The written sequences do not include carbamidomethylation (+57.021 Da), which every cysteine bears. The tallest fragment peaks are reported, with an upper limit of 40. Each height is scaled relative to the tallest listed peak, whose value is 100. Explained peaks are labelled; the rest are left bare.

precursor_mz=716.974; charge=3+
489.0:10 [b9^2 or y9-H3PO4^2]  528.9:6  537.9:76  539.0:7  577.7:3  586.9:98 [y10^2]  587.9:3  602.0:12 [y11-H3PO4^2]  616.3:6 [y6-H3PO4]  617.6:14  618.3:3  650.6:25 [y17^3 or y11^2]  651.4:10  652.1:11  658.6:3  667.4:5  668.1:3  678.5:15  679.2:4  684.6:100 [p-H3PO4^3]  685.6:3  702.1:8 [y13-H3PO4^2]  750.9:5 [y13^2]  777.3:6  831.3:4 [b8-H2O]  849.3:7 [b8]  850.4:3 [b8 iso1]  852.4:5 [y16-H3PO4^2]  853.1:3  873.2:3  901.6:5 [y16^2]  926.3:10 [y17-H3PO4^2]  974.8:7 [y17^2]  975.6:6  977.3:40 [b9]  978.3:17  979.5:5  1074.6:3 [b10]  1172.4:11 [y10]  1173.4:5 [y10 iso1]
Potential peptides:
* LSFGDESLKPPPS(ph)PGSMS(ph)R [40%]
* LSFGDESLKPPPS(ph)PGS(ph)MSR [35%]
* LSFGDESLKPPPSPGS(ph)MS(ph)R [25%]

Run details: Biological source: Arabidopsis thaliana. Guard cell protoplasts stopped with TCA; urea lysis, reduction/alkylation, Lys-C/trypsin digestion, phosphopeptide enrichment by HAMMOC (lactic acid-modified titania); nanoLC-MS/MS on C18, LTQ-Orbitrap, DDA top-10. Experimental condition: material: guard cell protoplasts; extract: phosphopeptides (HAMMOC enrichment). Proteolysis: trypsin. The measurements were made on LTQ Orbitrap. Fragment tolerance: 0.5 m/z.